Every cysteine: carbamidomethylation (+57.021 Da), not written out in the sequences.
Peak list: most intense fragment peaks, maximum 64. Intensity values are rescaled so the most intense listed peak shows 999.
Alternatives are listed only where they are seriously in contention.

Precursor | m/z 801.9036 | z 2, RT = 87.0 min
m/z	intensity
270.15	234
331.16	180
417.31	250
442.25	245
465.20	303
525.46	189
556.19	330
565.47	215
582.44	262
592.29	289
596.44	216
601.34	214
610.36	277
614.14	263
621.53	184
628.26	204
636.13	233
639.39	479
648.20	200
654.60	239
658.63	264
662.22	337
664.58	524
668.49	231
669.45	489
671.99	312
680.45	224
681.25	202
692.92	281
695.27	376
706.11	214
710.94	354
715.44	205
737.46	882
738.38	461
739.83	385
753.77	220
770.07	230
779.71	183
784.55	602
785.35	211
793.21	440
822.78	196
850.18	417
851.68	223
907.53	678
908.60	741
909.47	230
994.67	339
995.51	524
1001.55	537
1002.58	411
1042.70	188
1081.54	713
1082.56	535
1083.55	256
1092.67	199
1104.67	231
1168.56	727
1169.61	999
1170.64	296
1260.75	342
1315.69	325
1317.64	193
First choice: ISSFSSSGIGFGESLK
Conf.: high
Lower-ranked matches: none
Elemental formula: C71H111N17O25 | Explained intensity: 29% | Backbone bonds with an ion: 7 of 15 | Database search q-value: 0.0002 | From protein: Nuclear pore complex protein Nup153 (NUP153, P49790) | Protein positions: 642-657 | Taxon: Homo sapiens | Measured neutral mass: 1601.793 Da | Specificity: one end was not made by the enzyme | Order not shown by the fragments: I1-S3, G8-I9, F11-K16
What each peak is: 270.15 is b3-H2O | 417.31 is b4-H2O | 658.63 is y13++ | 668.49 is a7 | 680.45 is y6 | 737.46 is y7 | 738.38 is y7 isotope | 793.21 is precursor-H2O++ | 907.53 is y9 | 994.67 is y10 | 1081.54 is y11 | 1082.56 is y11 isotope | 1168.56 is y12 | 1315.69 is y13

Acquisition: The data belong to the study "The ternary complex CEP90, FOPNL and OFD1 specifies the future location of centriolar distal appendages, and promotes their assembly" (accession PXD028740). The sample is from Homo sapiens. The sample: strain: HEK293 Flp-In T-REx; material: centrosome-nucleus complexes; extract: streptavidin pull-down (BioID). Digestion protease: trypsin. Setup: Orbitrap Fusion, CID. Fragments were measured at unit resolution, so match them within 0.5 m/z.